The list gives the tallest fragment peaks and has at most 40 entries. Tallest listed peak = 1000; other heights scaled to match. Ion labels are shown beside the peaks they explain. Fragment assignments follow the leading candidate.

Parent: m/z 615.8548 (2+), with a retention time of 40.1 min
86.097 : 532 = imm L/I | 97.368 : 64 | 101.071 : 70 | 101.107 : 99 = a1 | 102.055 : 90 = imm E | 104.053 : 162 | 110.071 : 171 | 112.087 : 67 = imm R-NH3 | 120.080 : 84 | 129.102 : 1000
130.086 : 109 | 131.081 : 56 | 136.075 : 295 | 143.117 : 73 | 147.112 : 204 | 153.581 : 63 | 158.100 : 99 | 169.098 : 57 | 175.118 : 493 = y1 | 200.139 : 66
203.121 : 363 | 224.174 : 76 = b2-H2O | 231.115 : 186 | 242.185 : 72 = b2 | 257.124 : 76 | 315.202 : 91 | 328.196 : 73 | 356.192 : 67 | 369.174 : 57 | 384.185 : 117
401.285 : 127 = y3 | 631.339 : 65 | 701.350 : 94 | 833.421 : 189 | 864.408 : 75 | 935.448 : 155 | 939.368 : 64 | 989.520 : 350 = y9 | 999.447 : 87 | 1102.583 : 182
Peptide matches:
1) KLGVTESDLIR (0.90)
Modifications: none; Molecular formula: C53H95N15O18; Mass error: -2.4 ppm; Cleavages seen: 3 of 10; Organism: Nitrospira moscoviensis; Stretches of unproven order: K1-L2, G3-D8

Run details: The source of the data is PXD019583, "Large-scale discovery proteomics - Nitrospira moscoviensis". Sample: Nitrospira moscoviensis. Experimental condition: run type: fraction series; strain: M-1; genome: NZ_CP011801.1; material: cells; medium: NOB mineral salts medium with nitrite; setting: membrane bioreactor, steady state; extract: soluble protein fraction, high pH reversed-phase fractionated; fraction: high pH fraction 3. Digestion enzyme: trypsin. Spectra from Q Exactive.